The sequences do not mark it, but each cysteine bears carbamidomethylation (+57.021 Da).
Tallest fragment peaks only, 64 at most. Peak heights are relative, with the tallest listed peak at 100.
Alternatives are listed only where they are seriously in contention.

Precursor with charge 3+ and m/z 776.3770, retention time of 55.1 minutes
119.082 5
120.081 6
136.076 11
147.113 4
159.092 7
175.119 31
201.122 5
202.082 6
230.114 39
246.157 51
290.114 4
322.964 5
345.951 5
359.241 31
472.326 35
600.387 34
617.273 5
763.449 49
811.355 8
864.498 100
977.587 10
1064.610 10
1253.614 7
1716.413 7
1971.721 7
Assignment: TQNSWTQDGMNSLTYQLLAR - near certain
Mods: none; Precursor mass error: +3.4 ppm; Bonds covered: 11 of 19; Protein's organism: Homo sapiens; Neutral mass: 2326.109 Da; Order not fixed by the main ion series: T1-Q2, N3-W5, T6-N11
Labelled peaks:
Imm-Y	136.076
Imm-W	159.092
y1	175.119
internal SL	201.122
internal NS	202.082
b2	230.114
y2	246.157
y3	359.241
y4	472.326
y5	600.387
b5	617.273
y6	763.449
y7	864.498
y8	977.587
y9	1064.610

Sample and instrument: Organism(s): Homo sapiens. The proteins had been digested by trypsin. Fragmented by HCD.